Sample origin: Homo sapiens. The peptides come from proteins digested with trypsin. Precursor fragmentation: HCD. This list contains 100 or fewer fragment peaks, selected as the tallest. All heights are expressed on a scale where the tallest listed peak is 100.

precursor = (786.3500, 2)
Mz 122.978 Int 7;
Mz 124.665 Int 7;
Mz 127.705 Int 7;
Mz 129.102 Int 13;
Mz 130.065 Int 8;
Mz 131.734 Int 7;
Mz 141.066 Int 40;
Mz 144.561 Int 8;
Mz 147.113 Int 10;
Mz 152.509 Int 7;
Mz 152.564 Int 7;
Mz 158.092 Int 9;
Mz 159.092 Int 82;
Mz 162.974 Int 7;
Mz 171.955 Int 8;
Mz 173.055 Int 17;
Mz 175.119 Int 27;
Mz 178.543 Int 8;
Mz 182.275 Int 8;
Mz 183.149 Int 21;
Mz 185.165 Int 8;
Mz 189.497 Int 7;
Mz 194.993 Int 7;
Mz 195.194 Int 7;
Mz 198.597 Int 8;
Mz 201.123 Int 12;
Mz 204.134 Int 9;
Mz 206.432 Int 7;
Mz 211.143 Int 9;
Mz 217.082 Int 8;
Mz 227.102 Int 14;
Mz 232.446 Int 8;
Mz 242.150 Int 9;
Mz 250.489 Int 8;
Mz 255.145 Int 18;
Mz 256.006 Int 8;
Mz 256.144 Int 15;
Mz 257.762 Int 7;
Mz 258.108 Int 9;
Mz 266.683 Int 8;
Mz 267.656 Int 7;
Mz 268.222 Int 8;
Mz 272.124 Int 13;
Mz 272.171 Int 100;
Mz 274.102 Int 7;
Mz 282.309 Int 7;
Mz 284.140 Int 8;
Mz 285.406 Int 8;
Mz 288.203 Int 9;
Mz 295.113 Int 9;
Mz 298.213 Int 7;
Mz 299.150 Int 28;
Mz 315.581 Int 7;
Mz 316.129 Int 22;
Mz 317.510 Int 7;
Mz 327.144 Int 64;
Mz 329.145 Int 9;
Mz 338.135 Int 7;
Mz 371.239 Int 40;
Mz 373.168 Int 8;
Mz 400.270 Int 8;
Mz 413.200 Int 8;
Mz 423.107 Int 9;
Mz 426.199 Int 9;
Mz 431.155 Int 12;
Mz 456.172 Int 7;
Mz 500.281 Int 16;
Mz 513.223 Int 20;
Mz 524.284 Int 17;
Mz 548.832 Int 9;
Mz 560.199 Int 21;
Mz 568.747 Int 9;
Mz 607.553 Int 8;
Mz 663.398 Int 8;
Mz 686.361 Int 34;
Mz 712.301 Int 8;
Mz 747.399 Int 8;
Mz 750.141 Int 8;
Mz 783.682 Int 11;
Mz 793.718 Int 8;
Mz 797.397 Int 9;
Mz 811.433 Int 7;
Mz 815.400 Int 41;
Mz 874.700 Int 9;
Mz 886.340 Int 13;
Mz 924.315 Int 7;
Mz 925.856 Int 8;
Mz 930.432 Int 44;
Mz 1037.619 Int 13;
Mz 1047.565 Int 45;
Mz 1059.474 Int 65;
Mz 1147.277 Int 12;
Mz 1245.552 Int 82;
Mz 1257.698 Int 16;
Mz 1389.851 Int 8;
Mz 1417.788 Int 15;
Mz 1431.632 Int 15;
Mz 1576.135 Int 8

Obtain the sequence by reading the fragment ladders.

Precursor neutral mass is 1570.685 Da (m/z 786.3500, charge state 2+).

y series, C-terminal end first, starting from the mass of water plus a proton (19.018):
y1 175.119: +156.101 = R
y2 272.171: +97.052 = P
y3 371.239: +99.068 = V
y4 500.281: +129.042 = E
y5 686.361: +186.080 = W
y6 815.400: +129.039 = E
y7 930.432: +115.032 = D
y8 1059.474: +129.042 = E
y9 1245.552: +186.078 = W
y10 1431.632: +186.080 = W
Interval from the last y ion to the full peptide (MH+): 140.06 = P with the terminal +43.01

The b ions, taken from the N-terminus, build up from a proton (1.007):
b1 141.066: +140.059 = P with the terminal +43.01
b2 327.144: +186.078 = W
b3 513.223: +186.079 = W
b ion 886.340: +373.117 = a gap, left open

The matching peptide is (carb)-PWWEDEWEVPR; 1570.684 Da is its calculated mass.

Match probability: 0.99
Assigned peaks:
mz,ion
141.066,b1
158.092,y1-NH3
159.092,immonium W
175.119,y1
255.145,y2-NH3
272.171,y2
299.150,a2
316.129,int WE
327.144,b2
371.239,y3
373.168,int WW
431.155,int WED
500.281,y4
513.223,b3
560.199,int WEDE
686.361,y5
797.397,y6-H2O
815.400,y6
886.340,b6
930.432,y7
1059.474,y8
1245.552,y9
1431.632,y10